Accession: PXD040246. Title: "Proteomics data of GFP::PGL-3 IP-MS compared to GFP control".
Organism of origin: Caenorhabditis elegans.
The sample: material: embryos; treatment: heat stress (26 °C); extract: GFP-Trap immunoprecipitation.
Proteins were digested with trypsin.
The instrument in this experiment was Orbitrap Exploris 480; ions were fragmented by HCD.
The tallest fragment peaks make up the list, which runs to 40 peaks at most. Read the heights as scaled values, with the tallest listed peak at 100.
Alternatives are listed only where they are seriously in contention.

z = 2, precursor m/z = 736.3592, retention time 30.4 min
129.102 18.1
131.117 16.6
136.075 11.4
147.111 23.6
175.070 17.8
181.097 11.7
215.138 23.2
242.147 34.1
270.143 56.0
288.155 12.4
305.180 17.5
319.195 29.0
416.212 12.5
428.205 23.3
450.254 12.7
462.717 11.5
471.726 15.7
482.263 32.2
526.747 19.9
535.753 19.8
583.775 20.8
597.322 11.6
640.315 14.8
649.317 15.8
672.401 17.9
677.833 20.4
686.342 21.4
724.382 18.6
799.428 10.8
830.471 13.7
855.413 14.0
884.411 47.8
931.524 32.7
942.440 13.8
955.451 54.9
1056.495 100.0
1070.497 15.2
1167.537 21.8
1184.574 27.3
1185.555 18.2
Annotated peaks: {"y1": 147.111, "y3": 319.195, "y4": 482.263, "y6": 724.382, "y7": 884.411, "y8": 955.451, "y9": 1056.495, "y11++": 649.317, "b2": 175.070, "b3": 288.155, "b4": 416.212, "y1-H2O": 129.102, "y10-NH3": 1167.537, "y10-H2O++": 583.775, "y11-H2O++": 640.315, "b3-H2O": 270.143, "LQ internal": 242.147, "Y immonium": 136.075}
Plausible peptides: {"SSLQTAC[Carbamidomethyl]EIYTAK": "99%"}
Modified residues: carbamidomethylation on C7
Elemental formula: C62H102N16O23S
Error: +1.0 ppm
Protein's organism: Caenorhabditis elegans
Measured neutral mass: 1470.704 Da
Order not shown by the fragments: E8-I9, T11-A12